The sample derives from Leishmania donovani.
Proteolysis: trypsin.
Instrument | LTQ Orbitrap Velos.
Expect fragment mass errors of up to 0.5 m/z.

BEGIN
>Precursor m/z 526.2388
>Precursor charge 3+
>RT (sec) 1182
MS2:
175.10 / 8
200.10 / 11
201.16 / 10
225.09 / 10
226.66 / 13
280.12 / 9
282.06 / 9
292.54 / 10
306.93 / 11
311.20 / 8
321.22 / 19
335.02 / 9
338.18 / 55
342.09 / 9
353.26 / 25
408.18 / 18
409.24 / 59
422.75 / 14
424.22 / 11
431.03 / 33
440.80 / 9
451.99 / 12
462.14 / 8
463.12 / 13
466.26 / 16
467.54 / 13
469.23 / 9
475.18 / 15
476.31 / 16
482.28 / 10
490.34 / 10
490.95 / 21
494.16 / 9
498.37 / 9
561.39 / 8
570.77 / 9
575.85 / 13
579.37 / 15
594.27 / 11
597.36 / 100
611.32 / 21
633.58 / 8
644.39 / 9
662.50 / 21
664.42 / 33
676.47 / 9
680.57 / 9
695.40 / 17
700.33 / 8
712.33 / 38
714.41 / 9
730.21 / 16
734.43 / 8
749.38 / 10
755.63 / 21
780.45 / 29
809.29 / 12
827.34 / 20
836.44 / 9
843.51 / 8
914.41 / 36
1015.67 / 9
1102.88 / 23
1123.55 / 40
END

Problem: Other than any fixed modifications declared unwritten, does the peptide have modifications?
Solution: Negative.

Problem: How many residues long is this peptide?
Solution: The peptide is 14 residues long.

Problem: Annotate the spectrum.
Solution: 175.10 -> y1, 409.24 -> y3, 597.36 -> y5, 712.33 -> y6, 827.34 -> y7, 914.41 -> y8, 475.18 -> b4, 490.95 -> b9^2, 424.22 -> b8-18^2, 575.85 -> b11-18^2, 462.14 -> b13-18^3, 338.18 -> y2 or b3, 611.32 -> b12-18^2 or y11-18^2

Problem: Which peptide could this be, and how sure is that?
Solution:
1) LSHHSTSDDSTAYR: 99%